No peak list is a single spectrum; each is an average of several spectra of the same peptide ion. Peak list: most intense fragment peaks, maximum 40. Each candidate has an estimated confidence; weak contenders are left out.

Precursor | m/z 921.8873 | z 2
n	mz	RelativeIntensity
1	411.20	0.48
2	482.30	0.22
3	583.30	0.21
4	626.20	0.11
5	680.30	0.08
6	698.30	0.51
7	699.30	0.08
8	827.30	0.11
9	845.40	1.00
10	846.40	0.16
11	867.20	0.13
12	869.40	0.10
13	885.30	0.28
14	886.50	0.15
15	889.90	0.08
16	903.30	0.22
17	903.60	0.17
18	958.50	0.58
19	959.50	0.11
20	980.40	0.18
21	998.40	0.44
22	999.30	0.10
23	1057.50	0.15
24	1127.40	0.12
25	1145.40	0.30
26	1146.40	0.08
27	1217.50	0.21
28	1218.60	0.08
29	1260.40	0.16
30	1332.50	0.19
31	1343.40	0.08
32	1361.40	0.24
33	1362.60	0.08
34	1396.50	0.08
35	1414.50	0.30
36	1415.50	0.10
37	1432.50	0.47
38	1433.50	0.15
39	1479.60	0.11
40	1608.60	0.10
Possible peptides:
1) SM[Oxidation]EFDC[Carbamidomethyl]VIFDTAPTGH	99%
PTMs: oxidation on M2 and carbamidomethylation on C6; Bond coverage: 11 of 15; Protein match: ATPase get3 (get3, Q9P7F8); Protein positions: 138-153; Organism: Schizosaccharomyces pombe; Order not fixed by the main ion series: S1-M2, P13-H16
Fragment matches: y4 411.20 | y5 482.30 | y6 583.30 | b5 626.20 | y7-H2O 680.30 | y7 698.30 | y7 M+1 699.30 | y8-H2O 827.30 | y8 845.40 | y8 M+1 846.40 | b7-H2O 867.20 | y15-H2O²⁺ 869.40 | b7 885.30 | y9 958.50 | y9 M+1 959.50 | b8-H2O 980.40 | b8 998.40 | b8 M+1 999.30 | y10 1057.50 | b9-H2O 1127.40 | b9 1145.40 | b9 M+1 1146.40 | y11 1217.50 | y11 M+1 1218.60 | b10 1260.40 | y12 1332.50 | b11-H2O 1343.40 | b11 1361.40 | b11 M+1 1362.60 | b12-H2O 1414.50 | b12-H2O M+1 1415.50 | b12 1432.50 | b12 M+1 1433.50 | y13 1479.60 | y14 1608.60

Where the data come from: Derived from Schizosaccharomyces pombe. The fragmentation method was CID. The fragment scans are low resolution (about ±0.5 m/z).